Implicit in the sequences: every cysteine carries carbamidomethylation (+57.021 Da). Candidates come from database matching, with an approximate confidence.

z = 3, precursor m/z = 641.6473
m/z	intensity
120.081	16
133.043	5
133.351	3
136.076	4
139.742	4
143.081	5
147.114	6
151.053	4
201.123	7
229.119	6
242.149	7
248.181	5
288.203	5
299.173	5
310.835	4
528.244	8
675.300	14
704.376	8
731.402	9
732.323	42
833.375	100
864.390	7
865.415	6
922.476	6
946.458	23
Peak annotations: [(147.114, "y1"), (675.300, "y6"), (732.323, "y7"), (833.375, "y8"), (946.458, "y9"), (143.081, "b2"), (242.149, "b3"), (864.390, "b8"), (133.043, "imm C(cam)"), (136.076, "imm Y")]
Leading candidate: AAVADYLCLITGGDNQNK [90%]
Modifications: only the fixed ones
Formula: C81H131N23O29S
Calculated monoisotopic mass: 1921.9204 Da
Share of listed intensity explained: 69%
Cleavages seen: 8 of 17
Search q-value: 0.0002
Source protein: DNA primase (LOC113504498, A0A7E5WR47)
Location: 179-196
Observed mass: 1921.920 Da
Residues whose order the peaks leave open: A4-C8, G13-N17

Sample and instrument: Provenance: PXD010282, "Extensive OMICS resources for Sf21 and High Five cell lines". Organisms in this study: Spodoptera frugiperda and Trichoplusia ni. Proteolysis: trypsin. Processing: isotope clusters collapsed and converted to charge 1; other peaks left as measured.